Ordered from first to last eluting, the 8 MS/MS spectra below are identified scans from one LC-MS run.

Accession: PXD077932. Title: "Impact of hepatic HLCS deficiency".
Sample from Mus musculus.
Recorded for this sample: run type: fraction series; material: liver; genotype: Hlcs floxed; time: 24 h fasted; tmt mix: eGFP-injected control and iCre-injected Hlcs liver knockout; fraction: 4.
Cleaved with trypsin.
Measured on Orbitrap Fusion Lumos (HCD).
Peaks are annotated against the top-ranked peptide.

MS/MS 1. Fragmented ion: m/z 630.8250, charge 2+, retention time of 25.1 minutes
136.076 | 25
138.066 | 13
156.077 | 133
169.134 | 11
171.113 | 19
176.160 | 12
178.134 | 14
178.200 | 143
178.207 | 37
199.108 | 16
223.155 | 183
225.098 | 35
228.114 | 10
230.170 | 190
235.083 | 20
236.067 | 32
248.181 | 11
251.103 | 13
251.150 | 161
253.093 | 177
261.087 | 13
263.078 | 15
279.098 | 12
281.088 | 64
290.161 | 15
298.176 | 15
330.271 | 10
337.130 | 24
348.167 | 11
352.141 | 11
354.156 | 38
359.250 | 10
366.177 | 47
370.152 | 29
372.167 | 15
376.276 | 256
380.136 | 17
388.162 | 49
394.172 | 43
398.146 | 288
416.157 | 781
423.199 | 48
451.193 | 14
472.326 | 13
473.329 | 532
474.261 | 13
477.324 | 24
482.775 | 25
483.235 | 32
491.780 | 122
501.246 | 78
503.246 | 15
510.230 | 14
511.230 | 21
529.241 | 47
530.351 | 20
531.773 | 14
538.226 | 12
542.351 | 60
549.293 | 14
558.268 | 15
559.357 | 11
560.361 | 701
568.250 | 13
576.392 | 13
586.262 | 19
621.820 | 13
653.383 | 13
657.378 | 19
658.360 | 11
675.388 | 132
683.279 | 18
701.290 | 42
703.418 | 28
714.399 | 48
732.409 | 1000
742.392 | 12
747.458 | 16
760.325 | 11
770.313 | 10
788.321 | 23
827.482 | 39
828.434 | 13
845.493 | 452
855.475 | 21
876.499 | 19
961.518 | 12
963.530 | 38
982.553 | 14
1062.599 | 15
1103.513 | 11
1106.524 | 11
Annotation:
y1 376.276
y2 473.329
y3 560.361
y4 675.388
y5 732.409
y6 845.493
y7 982.553
y7(2+) 491.780
y8(2+) 549.293
b2 279.098
b3 416.157
b4 529.241
b5 586.262
b6 701.290
b7 788.321
y1-17 359.250
y3-18 542.351
y4-18 657.378
y4-17 658.360
y5-18 714.399
y6-18 827.482
y7-18(2+) 482.775
b2-18 261.087
b3-18 398.146
b4-18 511.230
b5-18 568.250
b6-18 683.279
b7-18 770.313
a2 251.103
a3 388.162
a4 501.246
a5 558.268
a7 760.325
p-18(2+) 621.820
internal LG 171.113
internal HL-28 223.155
internal DH-28 225.098
internal HL 251.150
internal DH 253.093
internal DHL 366.177
internal DHLG 423.199
immonium Y 136.076
tag ion 230.170
Best hit: YDHLGDSPK(tmt), very high, 99%

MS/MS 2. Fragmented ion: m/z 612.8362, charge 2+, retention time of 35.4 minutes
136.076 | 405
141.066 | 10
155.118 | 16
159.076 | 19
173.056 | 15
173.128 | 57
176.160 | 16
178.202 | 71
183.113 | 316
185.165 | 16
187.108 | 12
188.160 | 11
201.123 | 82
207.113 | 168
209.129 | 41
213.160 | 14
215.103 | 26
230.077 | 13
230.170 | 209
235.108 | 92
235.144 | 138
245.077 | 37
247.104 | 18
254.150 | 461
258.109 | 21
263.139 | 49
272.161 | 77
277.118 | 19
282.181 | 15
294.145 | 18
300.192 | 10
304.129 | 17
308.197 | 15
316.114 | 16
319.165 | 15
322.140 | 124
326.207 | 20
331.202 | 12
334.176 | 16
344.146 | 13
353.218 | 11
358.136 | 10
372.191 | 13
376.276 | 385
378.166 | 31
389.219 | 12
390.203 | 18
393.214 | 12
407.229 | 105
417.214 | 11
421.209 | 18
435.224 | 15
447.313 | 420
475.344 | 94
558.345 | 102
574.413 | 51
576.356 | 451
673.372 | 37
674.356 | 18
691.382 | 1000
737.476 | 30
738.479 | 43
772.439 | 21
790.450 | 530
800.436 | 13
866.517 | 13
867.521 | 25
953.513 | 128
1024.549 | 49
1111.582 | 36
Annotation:
y1 376.276
y2 447.313
y3 576.356
y4 691.382
y5 790.450
y6 953.513
y7 1024.549
y8 1111.582
b2 201.123
b3 272.161
b4 435.224
y3-18 558.345
y4-18 673.372
y4-17 674.356
y5-18 772.439
b2-18 183.113
b3-18 254.150
b4-18 417.214
a2 173.128
a4 407.229
internal SA-18 141.066
internal SA 159.076
internal VD-28 187.108
internal AY-28 207.113
internal VD 215.103
internal AY 235.108
internal YV-28 235.144
internal DE 245.077
internal YV 263.139
internal SAY-18 304.129
internal DEA 316.114
internal SAY 322.140
internal AYV 334.176
internal VDE 344.146
internal YVD 378.166
internal SAYV 421.209
immonium Y 136.076
tag ion 230.170
Best hit: LSAYVDEAK(tmt), very high, 99%

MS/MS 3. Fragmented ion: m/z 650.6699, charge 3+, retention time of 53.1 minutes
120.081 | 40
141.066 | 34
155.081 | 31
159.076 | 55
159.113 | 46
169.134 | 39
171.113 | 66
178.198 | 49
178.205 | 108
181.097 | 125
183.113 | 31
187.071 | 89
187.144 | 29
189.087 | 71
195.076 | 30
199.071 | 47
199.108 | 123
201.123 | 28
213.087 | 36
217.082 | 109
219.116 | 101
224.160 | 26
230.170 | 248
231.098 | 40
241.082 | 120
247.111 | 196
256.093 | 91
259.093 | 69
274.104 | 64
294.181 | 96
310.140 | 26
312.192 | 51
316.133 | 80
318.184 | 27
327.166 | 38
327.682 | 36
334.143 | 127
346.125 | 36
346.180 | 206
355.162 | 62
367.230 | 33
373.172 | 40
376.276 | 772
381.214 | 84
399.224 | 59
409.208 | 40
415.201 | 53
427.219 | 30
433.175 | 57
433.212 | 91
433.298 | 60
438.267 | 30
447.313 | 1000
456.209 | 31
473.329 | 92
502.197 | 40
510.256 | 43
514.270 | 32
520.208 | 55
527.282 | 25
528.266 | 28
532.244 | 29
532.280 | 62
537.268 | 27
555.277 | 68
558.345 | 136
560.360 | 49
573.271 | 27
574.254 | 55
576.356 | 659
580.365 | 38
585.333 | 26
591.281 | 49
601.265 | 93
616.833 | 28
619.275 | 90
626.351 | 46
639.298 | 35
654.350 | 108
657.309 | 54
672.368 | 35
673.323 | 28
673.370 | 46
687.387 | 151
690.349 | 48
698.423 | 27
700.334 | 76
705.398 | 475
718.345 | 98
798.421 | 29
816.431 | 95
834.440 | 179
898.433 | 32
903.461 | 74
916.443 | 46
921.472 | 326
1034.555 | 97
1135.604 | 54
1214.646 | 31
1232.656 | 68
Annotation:
y1 376.276
y2 447.313
y2(2+) 224.160
y3 576.356
y4 705.398
y5 834.440
y6 921.472
y7 1034.555
y8 1135.604
y9 1232.656
y9(2+) 616.833
b2 187.071
b3 274.104
b4 373.172
b5 520.208
b6 619.275
b7 718.345
b9 916.443
y3-18 558.345
y4-18 687.387
y5-18 816.431
y5-17(2+) 409.208
y6-18 903.461
y9-18 1214.646
b3-18 256.093
b4-18 355.162
b5-64 456.209
b5-18 502.197
b6-64 555.277
b6-18 601.265
b7-64 654.350
b7-18 700.334
b9-18 898.433
a2 159.076
a6 591.281
a7 690.349
internal PT-28 171.113
internal PT-18 181.097
internal LS-18 183.113
internal ES-28 189.087
internal ES-18 199.071
internal PT 199.108
internal LS 201.123
internal ES 217.082
internal VM(ox)-28 219.116
internal EE-28 231.098
internal EE-18 241.082
internal VM(ox) 247.111
internal EE 259.093
internal PTL-18 294.181
internal PTL 312.192
internal SVM(ox)-18 316.133
internal SVM(ox) 334.143
internal SEE 346.125
internal VM(ox)V 346.180
internal PTLS 399.224
internal SVM(ox)V 433.212
internal PTLSE 528.266
internal PTLSEE 657.309
tag ion 230.170
Best hit: GESVM(ox)VVPTLSEEEAK(tmt), very high, 99%

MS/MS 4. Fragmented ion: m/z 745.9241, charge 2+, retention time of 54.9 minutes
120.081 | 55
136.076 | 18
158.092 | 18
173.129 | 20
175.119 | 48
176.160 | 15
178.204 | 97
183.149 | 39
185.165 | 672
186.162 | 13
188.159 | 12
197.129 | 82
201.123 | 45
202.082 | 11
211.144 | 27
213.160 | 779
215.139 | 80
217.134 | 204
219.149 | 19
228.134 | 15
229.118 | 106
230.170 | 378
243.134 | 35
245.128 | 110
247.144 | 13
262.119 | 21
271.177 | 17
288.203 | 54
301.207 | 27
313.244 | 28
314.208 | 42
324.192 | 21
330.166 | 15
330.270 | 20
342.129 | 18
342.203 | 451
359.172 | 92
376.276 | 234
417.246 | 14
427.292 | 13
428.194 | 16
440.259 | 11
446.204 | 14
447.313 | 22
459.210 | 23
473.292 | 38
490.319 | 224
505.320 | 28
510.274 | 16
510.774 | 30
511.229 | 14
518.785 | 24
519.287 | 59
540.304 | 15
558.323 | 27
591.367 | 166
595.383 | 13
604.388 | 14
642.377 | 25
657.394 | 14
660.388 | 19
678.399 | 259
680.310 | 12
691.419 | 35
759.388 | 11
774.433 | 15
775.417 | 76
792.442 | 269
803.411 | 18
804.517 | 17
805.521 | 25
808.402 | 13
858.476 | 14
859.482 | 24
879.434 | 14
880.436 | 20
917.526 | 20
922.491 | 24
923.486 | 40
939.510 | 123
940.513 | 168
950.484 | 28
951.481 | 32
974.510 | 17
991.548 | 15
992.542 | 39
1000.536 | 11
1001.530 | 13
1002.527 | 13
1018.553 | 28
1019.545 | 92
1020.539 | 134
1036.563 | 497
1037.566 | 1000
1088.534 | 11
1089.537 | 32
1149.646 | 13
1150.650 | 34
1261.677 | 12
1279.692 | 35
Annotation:
y1 376.276
y2 490.319
y3 591.367
y4 678.399
y5 792.442
y6 939.510
y7 1036.563
y7(2+) 518.785
y8 1149.646
b2 213.160
b3 342.203
b9 1001.530
y2-17 473.292
y4-18 660.388
y5-18 774.433
y5-17 775.417
y6-17 922.491
y7-18 1018.553
y7-17 1019.545
y7-17(2+) 510.274
b3-18 324.192
a2 185.165
a3 314.208
internal IP-28 183.149
internal VE-28 201.123
internal NS 202.082
internal IP 211.144
internal EI-28 215.139
internal PF-28 217.134
internal VE 229.118
internal EI 243.134
internal PF 245.128
internal FN 262.119
internal PFN 359.172
internal PFNS 446.204
immonium F 120.081
tag ion 230.170
b9 iso1 1002.527
Best hit: IVEIPFNSTNK(tmt), very high, 99%

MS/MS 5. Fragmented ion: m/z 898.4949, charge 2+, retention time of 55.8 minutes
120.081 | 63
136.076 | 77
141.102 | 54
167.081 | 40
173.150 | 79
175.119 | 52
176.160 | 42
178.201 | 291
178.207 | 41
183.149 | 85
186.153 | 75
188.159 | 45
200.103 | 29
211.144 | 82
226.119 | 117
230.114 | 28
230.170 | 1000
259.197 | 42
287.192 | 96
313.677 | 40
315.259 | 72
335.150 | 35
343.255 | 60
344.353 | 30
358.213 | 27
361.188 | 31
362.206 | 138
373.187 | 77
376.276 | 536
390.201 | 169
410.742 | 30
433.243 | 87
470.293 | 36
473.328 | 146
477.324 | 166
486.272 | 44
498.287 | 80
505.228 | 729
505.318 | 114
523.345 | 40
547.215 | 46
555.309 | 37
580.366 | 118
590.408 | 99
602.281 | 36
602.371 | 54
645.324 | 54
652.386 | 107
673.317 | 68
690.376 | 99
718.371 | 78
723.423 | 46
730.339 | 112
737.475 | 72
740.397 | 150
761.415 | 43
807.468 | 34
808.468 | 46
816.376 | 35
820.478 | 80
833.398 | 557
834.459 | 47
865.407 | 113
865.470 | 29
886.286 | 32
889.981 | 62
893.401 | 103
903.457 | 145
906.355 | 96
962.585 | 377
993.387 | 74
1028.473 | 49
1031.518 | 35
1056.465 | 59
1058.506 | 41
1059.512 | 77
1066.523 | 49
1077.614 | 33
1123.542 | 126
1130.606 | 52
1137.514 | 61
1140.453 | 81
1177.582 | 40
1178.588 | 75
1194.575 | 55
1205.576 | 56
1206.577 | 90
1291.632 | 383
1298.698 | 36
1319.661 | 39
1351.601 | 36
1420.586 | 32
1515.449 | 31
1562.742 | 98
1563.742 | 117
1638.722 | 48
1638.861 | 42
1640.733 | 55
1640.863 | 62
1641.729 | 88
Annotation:
y1 376.276
y2 477.324
y3 590.408
y4 737.475
y6 962.585
y7 1077.614
b1 287.192
b3 498.287
b4 555.309
b5 718.371
b6 833.398
b8 1058.506
b9 1205.576
b6-17 816.376
a1 259.197
a3 470.293
a5 690.376
a9 1177.582
internal FIT 362.206
internal PQF 373.187
internal PQFI 486.272
internal PNGYD 547.215
immonium F 120.081
immonium Y 136.076
tag ion 230.170
b8 iso1 1059.512
a9 iso1 1178.588
b9 iso1 1206.577
Best hit: (tmt)-GPNGYDPQFITK(tmt) as its M+1 isotope, very high, 99%

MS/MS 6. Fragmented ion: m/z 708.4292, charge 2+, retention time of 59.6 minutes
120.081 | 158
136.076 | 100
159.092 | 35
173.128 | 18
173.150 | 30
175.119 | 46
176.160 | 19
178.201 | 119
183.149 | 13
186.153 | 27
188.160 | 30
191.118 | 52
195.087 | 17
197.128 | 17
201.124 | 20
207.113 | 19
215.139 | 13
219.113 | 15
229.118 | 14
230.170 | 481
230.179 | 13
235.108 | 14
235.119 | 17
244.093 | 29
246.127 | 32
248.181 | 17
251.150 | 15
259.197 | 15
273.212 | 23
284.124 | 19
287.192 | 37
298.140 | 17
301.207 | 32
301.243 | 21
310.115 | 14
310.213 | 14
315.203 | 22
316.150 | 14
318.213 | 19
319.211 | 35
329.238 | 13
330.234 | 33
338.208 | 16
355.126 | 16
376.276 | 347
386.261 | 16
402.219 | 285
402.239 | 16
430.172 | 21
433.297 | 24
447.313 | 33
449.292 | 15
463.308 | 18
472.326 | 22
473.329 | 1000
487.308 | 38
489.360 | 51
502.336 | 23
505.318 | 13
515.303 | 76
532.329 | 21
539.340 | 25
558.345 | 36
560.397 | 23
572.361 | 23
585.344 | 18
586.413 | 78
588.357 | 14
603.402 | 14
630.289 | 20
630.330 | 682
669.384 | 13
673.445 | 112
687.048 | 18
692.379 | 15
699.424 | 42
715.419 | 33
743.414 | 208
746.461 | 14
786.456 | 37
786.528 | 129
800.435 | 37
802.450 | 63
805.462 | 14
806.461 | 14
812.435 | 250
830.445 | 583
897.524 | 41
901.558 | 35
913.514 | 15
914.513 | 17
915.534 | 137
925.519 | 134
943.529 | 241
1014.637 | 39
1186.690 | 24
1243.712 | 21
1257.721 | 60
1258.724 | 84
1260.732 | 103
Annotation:
y1 376.276
y2 473.329
y3 586.413
y4 673.445
y5 786.528
y6 901.558
y7 1014.637
b1 287.192
b2 402.219
b3 515.303
b4 630.330
b5 743.414
b6 830.445
b7 943.529
b6-18 812.435
b7-18 925.519
a1 259.197
a3 487.308
a5 715.419
a6 802.450
a7 915.534
p-18(2+) 699.424
internal IS-28 173.128
internal IS 201.124
internal DL 229.118
internal DIS-18 298.140
internal DIS 316.150
tag ion 230.170
Best hit: (tmt)-GDLDISIPK(tmt), very high, 99%

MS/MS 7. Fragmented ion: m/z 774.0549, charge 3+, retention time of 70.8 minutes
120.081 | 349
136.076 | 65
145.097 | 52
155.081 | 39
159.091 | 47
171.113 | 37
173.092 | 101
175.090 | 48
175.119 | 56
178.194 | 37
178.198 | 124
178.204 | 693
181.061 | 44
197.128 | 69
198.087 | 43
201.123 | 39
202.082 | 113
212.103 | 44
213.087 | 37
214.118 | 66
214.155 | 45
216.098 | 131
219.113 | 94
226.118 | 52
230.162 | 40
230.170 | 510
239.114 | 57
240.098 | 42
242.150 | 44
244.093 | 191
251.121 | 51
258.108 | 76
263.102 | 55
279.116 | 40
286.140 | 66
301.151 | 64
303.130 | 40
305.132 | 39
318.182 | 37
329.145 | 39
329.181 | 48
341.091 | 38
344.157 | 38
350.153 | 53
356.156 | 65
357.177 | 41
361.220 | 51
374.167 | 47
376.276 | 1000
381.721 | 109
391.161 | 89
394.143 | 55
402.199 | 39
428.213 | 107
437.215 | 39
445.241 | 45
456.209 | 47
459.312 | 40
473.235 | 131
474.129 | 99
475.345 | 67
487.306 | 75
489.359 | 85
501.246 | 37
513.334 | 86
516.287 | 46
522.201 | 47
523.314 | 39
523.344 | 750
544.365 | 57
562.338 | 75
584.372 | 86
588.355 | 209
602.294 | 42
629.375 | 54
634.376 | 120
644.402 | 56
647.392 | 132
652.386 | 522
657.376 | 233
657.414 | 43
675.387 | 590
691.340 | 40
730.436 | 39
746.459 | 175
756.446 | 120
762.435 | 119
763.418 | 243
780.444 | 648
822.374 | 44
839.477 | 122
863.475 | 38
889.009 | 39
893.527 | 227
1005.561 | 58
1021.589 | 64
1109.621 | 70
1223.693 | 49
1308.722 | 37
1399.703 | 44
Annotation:
y1 376.276
y2 523.344
y3 652.386
y4 780.444
y5 893.527
y6 1021.589
b2 173.092
b4 374.167
b5 473.235
b7 691.340
b8 822.374
y3-18 634.376
y3-17(2+) 318.182
y4-18 762.435
y4-17 763.418
y4-18(2+) 381.721
b2-18 155.081
b4-18 356.156
b5-17 456.209
b6-18 602.294
a2 145.097
a5 445.241
internal QS-18 198.087
internal SN 202.082
internal NV 214.118
internal QI-28 214.155
internal QS 216.098
internal FA 219.113
internal QE-18 240.098
internal QI 242.150
internal DQ 244.093
internal MF-28 251.121
internal QE 258.108
internal FD 263.102
internal MF 279.116
internal SNV 301.151
internal TSN 303.130
internal SQI 329.181
internal QSQ 344.157
internal FAM 350.153
internal FDQ 391.161
internal MFD 394.143
internal TSNV 402.199
internal MFDQ 522.201
immonium F 120.081
tag ion 230.170
Best hit: ATSNVFAMFDQSQIQEFK(tmt), very high, 99%

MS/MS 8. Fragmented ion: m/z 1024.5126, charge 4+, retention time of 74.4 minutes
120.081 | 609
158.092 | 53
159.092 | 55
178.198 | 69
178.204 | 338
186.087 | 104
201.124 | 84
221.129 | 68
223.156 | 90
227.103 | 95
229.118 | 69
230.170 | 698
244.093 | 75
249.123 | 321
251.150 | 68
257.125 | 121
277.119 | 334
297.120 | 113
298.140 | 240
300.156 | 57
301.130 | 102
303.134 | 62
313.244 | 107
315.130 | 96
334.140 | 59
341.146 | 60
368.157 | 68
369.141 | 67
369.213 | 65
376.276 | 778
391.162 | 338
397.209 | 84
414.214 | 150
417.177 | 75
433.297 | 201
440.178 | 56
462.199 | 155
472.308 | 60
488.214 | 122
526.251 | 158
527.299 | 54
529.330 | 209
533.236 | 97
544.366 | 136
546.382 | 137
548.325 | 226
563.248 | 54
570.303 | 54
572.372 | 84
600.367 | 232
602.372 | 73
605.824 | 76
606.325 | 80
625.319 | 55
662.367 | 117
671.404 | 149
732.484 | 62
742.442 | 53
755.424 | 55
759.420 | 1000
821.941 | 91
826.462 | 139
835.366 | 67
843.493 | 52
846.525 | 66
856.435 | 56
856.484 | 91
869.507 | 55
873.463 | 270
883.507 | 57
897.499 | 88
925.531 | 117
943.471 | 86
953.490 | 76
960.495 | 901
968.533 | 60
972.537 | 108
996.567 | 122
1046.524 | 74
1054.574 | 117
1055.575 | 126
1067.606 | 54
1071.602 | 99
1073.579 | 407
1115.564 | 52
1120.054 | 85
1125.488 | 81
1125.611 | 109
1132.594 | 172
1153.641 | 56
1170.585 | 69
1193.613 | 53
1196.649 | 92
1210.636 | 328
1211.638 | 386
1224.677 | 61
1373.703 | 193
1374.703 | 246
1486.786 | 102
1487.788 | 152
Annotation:
y1 376.276
y3 548.325
y4 662.367
y5 759.420
y6 873.463
y7 960.495
y8 1073.579
y9 1210.636
y9(2+) 605.824
y10 1373.703
y11 1486.786
y13(2+) 821.941
b2 277.119
b3 391.162
b4 462.199
b5 533.236
b9 1132.594
y7-17 943.471
y8-18 1055.575
y9-17 1193.613
b9-17 1115.564
b10-18 1211.638
b10-18(2+) 606.325
a2 249.123
internal NA-28 158.092
internal NA 186.087
internal VT 201.124
internal HI-28 223.156
internal PE 227.103
internal VE 229.118
internal EN 244.093
internal HI 251.150
internal NAA 257.125
internal ENA-18 297.120
internal PEA 298.140
internal EAV 300.156
internal YH 301.130
internal ENA 315.130
internal FAD 334.140
internal PEAV 397.209
internal LYH 414.214
internal NK(tmt) 472.308
internal PEAVE 526.251
internal LYHI 527.299
internal GNK(tmt) 529.330
internal AGNK(tmt) 600.367
internal PEAVEV 625.319
immonium F 120.081
tag ion 230.170
y10 iso1 1374.703
y11 iso1 1487.788
Best hit: FENAAAGNK(tmt)PEAVEVTFADFDGVLYHISNPNGDK(tmt), high, 90%